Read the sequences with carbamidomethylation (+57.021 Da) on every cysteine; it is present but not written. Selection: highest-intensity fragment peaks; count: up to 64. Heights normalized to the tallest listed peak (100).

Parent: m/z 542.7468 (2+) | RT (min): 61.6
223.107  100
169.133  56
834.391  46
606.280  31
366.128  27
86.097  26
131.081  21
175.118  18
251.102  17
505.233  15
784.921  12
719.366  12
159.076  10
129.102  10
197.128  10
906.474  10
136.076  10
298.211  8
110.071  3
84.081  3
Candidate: SYDLTSQDR
Est. probability: 0.99
Alternatives: none close
Calculated monoisotopic mass: 1083.4833 Da
Cleavages seen: 5 of 8
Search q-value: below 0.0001
Protein match: Flagellar motor switch protein FliM (fliM, Q88EU5)
Residues: 37-45
Observed mass: 1083.479 Da
Residues the ladder does not order: S1-Y2, S6-D8
Fragment annotation: {"immonium L/I": 86.097, "immonium Y": 136.076, "y1": 175.118, "a2": 223.107, "b2": 251.102, "b3": 366.128, "y4": 505.233, "y5": 606.280, "y6": 719.366, "y7": 834.391}

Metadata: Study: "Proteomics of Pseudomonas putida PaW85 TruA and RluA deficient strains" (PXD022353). The specimen is from Pseudomonas putida KT2440. Sample conditions: strain: PaW85 (KT2440 isogenic); material: whole cells; genotype: rluA deletion; medium: M9 glucose + casamino acids; time: mid-log phase. Digestion was done with trypsin. What were the spectra measured on? LTQ Orbitrap XL.